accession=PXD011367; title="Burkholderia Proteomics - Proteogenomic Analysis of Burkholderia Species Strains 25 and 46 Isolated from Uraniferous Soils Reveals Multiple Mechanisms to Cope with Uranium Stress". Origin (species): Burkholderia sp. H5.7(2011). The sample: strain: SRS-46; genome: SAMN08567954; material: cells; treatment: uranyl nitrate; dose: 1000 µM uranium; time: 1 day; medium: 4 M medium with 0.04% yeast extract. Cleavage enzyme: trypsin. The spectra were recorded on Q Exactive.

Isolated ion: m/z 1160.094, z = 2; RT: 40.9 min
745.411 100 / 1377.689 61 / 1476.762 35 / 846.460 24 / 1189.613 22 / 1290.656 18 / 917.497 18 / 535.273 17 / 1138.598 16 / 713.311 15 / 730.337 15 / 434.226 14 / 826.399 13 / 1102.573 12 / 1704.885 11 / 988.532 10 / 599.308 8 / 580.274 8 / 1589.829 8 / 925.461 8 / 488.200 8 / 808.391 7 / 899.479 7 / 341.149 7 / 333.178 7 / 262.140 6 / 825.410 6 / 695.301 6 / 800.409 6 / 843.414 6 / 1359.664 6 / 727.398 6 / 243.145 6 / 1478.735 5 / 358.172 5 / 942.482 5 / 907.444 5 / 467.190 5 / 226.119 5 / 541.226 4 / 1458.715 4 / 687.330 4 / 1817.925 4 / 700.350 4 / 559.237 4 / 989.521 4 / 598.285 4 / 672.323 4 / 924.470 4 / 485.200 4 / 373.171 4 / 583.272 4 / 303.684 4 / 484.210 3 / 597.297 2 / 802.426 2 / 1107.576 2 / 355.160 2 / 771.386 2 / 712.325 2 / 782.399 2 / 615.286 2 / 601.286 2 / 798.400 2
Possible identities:
- [Carbamyl]-KADGSLDIVSTSNAATPLTTADK: 0.90
Formula: C96H163N27O39
Monoisotopic mass: 2318.1601 Da
Explained intensity: 80%
Precursor neutral mass: 2318.173 Da
Order not fixed by the main ion series: K1-A2, G4-L6, P17-L18, D22-K23
Peak labels:
226.119: b2-NH3+
243.145: b2+
262.140: y2+
333.178: y3+
341.149: b3-NH3+
358.172: b3+
373.171: int DGSL
434.226: y4+
484.210: b5-H2O+
485.200: b5-NH3+
535.273: y5+
597.297: b6-H2O+
598.285: b6-NH3+
599.308: int PLTTAD
712.325: b7-H2O+
713.311: b7-NH3+
727.398: y7-H2O+
730.337: b7+
745.411: y7+
825.410: b8-H2O+
826.399: b8-NH3+
843.414: b8+
846.460: y8+
899.479: y9-H2O+
917.497: y9+
924.470: b9-H2O+
925.461: b9-NH3+
942.482: b9+
988.532: y10+
1102.573: y11+
1189.613: y12+
1290.656: y13+
1359.664: y14-H2O+
1377.689: y14+
1476.762: y15+
1589.829: y16+
1704.885: y17+